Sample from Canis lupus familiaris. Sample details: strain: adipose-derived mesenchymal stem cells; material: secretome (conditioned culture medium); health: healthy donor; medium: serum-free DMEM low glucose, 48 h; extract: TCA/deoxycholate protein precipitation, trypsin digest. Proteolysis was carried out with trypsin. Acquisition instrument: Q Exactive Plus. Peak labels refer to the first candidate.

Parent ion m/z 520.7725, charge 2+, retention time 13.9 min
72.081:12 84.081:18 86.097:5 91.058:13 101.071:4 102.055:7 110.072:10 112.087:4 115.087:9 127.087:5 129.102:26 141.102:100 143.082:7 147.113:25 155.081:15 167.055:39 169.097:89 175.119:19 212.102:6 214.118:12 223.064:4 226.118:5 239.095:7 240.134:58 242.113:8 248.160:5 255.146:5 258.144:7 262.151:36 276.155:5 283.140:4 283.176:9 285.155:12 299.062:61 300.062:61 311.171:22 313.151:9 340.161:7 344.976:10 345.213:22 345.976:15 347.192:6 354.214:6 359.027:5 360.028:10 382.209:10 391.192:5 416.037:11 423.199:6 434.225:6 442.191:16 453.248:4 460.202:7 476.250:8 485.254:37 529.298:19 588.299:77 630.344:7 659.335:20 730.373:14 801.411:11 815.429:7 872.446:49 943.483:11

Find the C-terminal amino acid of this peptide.
The residue is lysine (K).

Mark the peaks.
y1 +K (147.113) | y2 +T (248.160) | y3 +P (345.213) | y5 +PS (529.298) | y6 +T (630.344) | y8 +GQ (815.429) | y9 +G (872.446) | y10++ +P (485.254) | b2 +AP (169.097) | b3 +G (226.118) | b4 +G (283.140) | y1-H2O (129.102) | y10-H2O++ (476.250) | a2 (141.102) | a4 (255.146) | internal PGG (212.102) | internal PGGQ (340.161) | Imm-K-NH3 (84.081) | Imm-Q (101.071)

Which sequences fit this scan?
#1 APGGQTPSPTK [99%]
Probable second peptide in the scan: PAAAAAPGSAEK [z=2] - b3 (240.134) | y2 (276.155) | b4 (311.171) | y3 (347.192) | b5 (382.209) | y4 (434.225) | b6 (453.248) | y6 (588.299) | y7 (659.335) | y8 (730.373) | y9 (801.411) | y11 (943.483)